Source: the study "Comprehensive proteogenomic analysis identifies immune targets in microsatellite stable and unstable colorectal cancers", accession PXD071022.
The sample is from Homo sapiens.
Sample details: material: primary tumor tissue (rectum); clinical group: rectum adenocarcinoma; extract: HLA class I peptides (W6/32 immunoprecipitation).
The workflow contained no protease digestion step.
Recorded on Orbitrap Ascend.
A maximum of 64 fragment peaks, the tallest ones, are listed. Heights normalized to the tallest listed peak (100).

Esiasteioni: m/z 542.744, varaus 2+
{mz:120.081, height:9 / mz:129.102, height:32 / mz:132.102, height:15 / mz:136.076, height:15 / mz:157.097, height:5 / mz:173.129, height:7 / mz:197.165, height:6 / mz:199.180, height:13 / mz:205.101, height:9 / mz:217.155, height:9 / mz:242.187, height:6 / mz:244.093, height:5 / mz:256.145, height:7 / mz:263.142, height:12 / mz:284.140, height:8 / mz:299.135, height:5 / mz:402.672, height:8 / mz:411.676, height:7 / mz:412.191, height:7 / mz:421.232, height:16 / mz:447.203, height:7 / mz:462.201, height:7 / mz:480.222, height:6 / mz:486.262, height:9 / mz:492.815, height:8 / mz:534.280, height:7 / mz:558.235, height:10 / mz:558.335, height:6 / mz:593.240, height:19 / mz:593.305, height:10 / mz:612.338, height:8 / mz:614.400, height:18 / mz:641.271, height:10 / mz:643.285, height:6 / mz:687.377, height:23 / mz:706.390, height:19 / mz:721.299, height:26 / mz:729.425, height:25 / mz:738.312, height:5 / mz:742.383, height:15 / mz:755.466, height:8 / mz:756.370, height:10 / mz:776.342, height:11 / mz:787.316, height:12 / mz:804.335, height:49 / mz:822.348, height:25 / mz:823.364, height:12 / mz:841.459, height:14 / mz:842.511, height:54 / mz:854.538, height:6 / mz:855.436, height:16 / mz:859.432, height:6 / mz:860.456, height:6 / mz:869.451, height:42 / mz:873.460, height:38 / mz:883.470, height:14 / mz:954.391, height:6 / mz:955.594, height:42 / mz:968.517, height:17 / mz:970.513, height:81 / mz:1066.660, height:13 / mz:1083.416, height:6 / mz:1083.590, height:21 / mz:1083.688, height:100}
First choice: YPSNMQTML
Estimated confidence: 0.99
Other contenders: none
Mods: none
Molecular formula: C46H73N11O15S2
Calculated monoisotopic mass: 1083.4729 Da
Backbone bonds with an ion: 5 of 8
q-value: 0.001
Protein match: FMR1-interacting protein NUFIP2 (NUFIP2, Q7Z417)
Species: Homo sapiens
Residues the ladder does not order: Y1-N4
Assignments: y1 at 132.10 | Imm-Y at 136.08 | y2 at 263.14 | b4 at 462.20 | b5 at 593.24 | b6 at 721.30 | b7-H2O at 804.34 | b7 at 822.35